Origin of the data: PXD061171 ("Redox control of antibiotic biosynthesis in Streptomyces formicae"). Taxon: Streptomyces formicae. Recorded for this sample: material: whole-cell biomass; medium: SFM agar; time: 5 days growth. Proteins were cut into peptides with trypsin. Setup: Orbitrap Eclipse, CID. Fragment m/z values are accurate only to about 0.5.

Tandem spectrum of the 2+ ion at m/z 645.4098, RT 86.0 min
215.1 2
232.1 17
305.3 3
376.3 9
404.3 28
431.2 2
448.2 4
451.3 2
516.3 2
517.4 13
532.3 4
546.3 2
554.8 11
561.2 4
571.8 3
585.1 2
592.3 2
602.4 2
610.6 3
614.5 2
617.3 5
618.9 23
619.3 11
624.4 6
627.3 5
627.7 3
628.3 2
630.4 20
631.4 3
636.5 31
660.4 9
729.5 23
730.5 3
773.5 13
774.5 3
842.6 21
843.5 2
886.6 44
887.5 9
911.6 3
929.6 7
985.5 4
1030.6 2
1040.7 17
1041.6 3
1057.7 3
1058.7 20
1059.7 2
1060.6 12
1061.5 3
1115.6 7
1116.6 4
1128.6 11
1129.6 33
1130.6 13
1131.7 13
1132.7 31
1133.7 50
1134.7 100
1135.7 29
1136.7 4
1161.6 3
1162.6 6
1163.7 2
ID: (+304.21)-VLIVLSEGR
Probability correct: 0.65
Could also be: (+304.21)-VIIVLSEGR [0.30]
Mass alone cannot separate the I and L versions.
What each peak is for the leading candidate: y2-NH3 at 215.1, y2 at 232.1, a1 at 376.3, b1 at 404.3, y4 at 448.2, b2 at 517.4, y5 at 561.2, a3 at 602.4, b3 at 630.4, b3 M+1 at 631.4, precursor-H2O²⁺ at 636.5, y6 at 660.4, b4 at 729.5, b4 M+1 at 730.5, y7 at 773.5, y7 M+1 at 774.5, b5 at 842.6, b5 M+1 at 843.5, y8 at 886.6, y8 M+1 at 887.5, b6-H2O at 911.6, b6 at 929.6, a7 at 1030.6, b7-H2O at 1040.7, b7-H2O M+1 at 1041.6, b7 at 1058.7, b7 M+1 at 1059.7, b8 at 1115.6, b8 M+1 at 1116.6